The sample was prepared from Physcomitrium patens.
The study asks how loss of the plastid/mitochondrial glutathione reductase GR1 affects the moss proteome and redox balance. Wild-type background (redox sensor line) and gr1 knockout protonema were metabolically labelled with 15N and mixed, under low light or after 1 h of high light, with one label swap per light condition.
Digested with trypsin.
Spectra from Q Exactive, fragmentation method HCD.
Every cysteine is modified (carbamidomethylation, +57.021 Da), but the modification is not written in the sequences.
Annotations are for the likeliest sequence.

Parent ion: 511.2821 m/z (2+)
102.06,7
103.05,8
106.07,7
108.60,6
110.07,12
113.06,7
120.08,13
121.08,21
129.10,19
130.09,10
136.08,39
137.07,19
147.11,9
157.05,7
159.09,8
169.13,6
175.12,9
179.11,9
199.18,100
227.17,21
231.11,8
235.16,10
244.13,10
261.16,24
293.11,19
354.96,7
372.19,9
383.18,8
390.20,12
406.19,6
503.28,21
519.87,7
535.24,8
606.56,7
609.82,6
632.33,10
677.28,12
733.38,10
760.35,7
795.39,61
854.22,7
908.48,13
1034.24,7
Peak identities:
mz,ion
147.11,y1 +K
261.16,y2 +N
390.20,y3 +E
503.28,y4 +L
632.33,y5 +E
795.39,y6 +Y
908.48,y7 +I
227.17,b2 +II
129.10,y1-H2O
130.09,y1-NH3
244.13,y2-NH3
372.19,y3-H2O
199.18,a2
293.11,YE internal
102.06,imm E
136.08,imm Y
Proposed peptide: IIYELENK (secure)
Precursor error: +0.5 ppm | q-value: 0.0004 | Protein's organism: Physcomitrium patens | Measured neutral mass: 1020.550 Da | Residues whose order the peaks leave open: none